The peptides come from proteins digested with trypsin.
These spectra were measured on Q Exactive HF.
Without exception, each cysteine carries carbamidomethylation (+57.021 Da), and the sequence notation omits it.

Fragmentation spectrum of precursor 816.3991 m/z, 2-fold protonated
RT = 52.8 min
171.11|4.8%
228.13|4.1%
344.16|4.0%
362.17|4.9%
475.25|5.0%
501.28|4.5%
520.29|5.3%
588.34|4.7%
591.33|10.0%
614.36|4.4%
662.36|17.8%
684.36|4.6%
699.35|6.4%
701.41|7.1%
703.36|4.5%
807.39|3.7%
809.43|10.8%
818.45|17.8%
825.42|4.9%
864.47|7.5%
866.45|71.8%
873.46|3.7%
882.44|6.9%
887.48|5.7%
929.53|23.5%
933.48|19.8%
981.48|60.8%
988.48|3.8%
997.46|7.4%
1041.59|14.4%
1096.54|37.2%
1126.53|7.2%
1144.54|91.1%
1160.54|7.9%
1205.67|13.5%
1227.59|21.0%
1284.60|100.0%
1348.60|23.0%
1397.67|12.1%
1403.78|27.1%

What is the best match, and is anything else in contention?
GLLGM[+15.9949]YDGFAATLMR
Confidence in the match: 0.99

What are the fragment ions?
- 1284.60: y12-CH4SO
- 1144.54: y10
- 866.45: y8
- 981.48: y9
- 1348.60: y12
- 1227.59: y11-CH4SO
- 662.36: y6
- 809.43: y7
- 591.33: y5
- 1126.53: y10-H2O
- 520.29: y4
- 171.11: b2
- 807.39: p-H2O^2

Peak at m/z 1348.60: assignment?
The peak at m/z 1348.60 comes from y12, that is, the last 12 residues (GMYDGFAATLMR), charge 1+.

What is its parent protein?
Mitochondrial carrier protein (PPAR00522_LOCUS22736, A0A7S0VRJ7, Polytomella parva), residues 48 to 62.

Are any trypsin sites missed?
None present.